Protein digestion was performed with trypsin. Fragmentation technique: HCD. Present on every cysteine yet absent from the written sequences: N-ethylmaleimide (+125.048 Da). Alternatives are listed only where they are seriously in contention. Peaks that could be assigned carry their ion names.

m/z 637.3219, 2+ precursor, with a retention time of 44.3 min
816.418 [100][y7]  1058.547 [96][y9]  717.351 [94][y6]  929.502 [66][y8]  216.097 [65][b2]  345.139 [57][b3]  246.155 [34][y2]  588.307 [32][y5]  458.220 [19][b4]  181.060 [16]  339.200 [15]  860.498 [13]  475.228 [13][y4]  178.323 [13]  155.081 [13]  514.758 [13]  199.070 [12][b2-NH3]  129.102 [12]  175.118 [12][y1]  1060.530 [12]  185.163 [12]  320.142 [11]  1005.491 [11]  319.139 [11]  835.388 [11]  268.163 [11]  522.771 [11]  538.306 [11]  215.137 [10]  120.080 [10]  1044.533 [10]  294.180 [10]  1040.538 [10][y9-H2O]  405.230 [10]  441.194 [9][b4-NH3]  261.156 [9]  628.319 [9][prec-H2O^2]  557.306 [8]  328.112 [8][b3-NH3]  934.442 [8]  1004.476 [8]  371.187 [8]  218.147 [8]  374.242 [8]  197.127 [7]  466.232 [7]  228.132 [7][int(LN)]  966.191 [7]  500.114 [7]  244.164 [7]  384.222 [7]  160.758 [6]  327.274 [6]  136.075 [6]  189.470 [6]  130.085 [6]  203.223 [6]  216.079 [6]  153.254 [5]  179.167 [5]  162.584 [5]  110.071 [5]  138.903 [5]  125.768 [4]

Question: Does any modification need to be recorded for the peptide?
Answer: None.

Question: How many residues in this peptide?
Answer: 11 residues.

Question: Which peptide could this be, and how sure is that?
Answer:
1) SQELVELNDAR	99%

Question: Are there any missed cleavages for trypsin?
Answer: No missed cleavages.